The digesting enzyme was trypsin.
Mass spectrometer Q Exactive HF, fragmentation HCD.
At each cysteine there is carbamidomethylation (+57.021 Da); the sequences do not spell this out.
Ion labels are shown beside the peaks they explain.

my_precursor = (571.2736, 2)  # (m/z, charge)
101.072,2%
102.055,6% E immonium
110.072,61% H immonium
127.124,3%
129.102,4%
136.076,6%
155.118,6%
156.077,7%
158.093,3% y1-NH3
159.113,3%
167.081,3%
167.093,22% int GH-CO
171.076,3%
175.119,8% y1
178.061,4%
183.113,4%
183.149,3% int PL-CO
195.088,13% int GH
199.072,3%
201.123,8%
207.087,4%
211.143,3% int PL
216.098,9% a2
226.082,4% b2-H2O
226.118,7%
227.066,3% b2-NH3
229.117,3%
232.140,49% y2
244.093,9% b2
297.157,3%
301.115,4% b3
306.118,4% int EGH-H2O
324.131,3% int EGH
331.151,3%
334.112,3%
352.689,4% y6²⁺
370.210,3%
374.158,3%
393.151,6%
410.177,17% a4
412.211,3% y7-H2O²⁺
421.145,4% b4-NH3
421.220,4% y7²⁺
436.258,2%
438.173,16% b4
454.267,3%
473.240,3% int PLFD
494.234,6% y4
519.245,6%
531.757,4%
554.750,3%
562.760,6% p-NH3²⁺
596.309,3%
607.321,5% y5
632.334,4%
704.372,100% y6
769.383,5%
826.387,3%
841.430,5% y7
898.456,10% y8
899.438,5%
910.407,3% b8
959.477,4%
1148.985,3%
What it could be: {"NEGHPLFDGR": "secure, 99%"}
Formula: C49H72N16O16
Theoretical neutral mass: 1140.5312 Da
Backbone bonds with an ion: 7 of 9
Order taken from the database: N1-E2, F7-D8